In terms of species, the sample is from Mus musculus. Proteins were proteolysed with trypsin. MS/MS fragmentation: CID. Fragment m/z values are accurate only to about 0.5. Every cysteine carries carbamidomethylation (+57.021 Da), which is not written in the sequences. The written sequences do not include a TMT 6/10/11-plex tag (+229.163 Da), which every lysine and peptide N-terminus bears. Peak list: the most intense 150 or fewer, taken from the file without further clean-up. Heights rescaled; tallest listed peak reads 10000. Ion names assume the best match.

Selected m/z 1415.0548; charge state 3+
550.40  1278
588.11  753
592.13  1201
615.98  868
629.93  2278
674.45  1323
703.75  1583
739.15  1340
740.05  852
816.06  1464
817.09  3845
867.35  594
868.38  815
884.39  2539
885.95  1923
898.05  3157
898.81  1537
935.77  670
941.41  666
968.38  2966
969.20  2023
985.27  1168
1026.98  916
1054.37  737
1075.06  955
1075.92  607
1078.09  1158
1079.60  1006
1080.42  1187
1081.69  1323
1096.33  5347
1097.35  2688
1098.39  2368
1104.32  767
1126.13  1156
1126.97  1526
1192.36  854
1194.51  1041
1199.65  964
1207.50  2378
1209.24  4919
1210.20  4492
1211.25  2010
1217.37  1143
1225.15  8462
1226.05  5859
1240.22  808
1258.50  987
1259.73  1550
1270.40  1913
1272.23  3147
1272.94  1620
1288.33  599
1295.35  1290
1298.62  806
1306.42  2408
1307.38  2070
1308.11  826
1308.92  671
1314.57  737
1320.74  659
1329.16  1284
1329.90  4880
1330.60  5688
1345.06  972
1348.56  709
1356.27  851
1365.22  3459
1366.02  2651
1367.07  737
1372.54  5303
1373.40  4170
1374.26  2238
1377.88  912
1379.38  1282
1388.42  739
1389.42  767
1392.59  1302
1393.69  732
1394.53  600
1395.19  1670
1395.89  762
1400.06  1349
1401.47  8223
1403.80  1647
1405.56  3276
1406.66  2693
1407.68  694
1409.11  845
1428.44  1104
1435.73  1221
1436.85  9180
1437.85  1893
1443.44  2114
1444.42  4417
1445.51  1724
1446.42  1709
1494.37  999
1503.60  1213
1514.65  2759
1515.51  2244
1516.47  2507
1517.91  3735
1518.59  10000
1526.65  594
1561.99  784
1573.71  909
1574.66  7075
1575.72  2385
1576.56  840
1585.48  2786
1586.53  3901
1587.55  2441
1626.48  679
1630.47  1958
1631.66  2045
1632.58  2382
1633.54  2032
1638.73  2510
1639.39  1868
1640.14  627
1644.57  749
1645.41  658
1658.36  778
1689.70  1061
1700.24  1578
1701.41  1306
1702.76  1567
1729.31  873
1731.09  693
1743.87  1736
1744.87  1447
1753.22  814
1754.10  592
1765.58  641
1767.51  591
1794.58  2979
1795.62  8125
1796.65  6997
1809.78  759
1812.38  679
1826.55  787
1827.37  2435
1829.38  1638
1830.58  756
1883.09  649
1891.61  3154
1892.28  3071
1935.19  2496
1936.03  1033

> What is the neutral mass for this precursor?
(m/z − 1.00728) × 3 = 4242.143 Da.

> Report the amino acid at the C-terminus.
Lysine, K.

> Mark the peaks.
592.13 y3, 739.15 y4, 968.38 y6, 1096.33 y7, 1209.24 y8, 1372.54 y9, 1443.44 y10, 1514.65 y11, 1585.48 y12, 1104.32 y17^2+, 1225.15 y20^2+, 1306.42 y21^2+, 884.39 b4, 985.27 b5, 1258.50 b7, 629.93 b7^2+, 1405.56 b8, 1794.58 b11, 898.05 b11^2+, 1891.61 b12, 1126.13 b16^2+, 1207.50 b17^2+, 1272.23 b18^2+, 1329.90 b19^2+, 1365.22 b20^2+, 1517.91 b23^2+, 1574.66 b24^2+, 1080.42 b6-H2O, 1409.11 p-H2O^3+, 969.20 y6 13C, 1097.35 y7 13C, 1210.20 y8 13C, 1373.40 y9 13C, 1406.66 b8 13C, 1515.51 y11 13C

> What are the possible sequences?
KSPLTICFPEYPGSNTYEDAAAYIQTQFESK
ID confidence: confident, 99%

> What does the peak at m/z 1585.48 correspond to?
m/z 1585.48 = y12; the last 12 residues (AAAYIQTQFESK), charge 1+.

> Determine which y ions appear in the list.
y3, y4, y6, y7, y8, y9, y10, y11, y12, y17, y20 and y21.